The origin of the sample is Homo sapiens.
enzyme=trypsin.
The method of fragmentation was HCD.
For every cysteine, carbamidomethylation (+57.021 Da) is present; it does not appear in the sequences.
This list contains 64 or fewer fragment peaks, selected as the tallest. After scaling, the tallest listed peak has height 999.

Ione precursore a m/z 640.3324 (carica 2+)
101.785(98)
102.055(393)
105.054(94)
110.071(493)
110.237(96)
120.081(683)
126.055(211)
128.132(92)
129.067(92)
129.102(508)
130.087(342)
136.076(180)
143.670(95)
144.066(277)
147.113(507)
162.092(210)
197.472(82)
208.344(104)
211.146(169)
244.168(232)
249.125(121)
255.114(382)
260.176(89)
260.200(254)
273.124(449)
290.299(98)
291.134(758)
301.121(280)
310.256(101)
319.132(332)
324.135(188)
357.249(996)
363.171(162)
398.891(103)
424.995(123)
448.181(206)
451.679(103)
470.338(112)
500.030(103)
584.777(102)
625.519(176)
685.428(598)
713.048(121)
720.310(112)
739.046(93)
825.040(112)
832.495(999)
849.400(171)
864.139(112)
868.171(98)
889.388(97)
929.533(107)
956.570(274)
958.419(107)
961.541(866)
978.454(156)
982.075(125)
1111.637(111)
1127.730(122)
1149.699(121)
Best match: [+42.0106]-EFEFSQLPLK (0.99)
Monoisotopic mass: 1278.6496 Da | Precursor error: +0.5 ppm | Bond coverage: 7 of 9 | Neutral mass: 1278.650 Da
Annotated peaks:
101.785(98) ?
102.055(393) imm(E)
105.054(94) ?
110.071(493) ?
110.237(96) ?
120.081(683) imm(F)
126.055(211) ?
128.132(92) ?
129.067(92) ?
129.102(508) y1-H2O
130.087(342) y1-NH3
136.076(180) ?
143.670(95) ?
144.066(277) a1
147.113(507) y1
162.092(210) ?
197.472(82) ?
208.344(104) ?
211.146(169) int LP
244.168(232) ?
249.125(121) ?
255.114(382) ?
260.176(89) ?
260.200(254) y2
273.124(449) ?
290.299(98) ?
291.134(758) a2
301.121(280) b2-H2O
310.256(101) ?
319.132(332) b2
324.135(188) ?
357.249(996) y3
363.171(162) int FSQ
398.891(103) ?
424.995(123) ?
448.181(206) b3
451.679(103) ?
470.338(112) y4
500.030(103) ?
584.777(102) ?
625.519(176) ?
685.428(598) y6
713.048(121) ?
720.310(112) ?
739.046(93) ?
825.040(112) ?
832.495(999) y7
849.400(171) ?
864.139(112) ?
868.171(98) ?
889.388(97) ?
929.533(107) ?
956.570(274) ?
958.419(107) ?
961.541(866) y8
978.454(156) ?
982.075(125) ?
1111.637(111) ?
1127.730(122) ?
1149.699(121) ?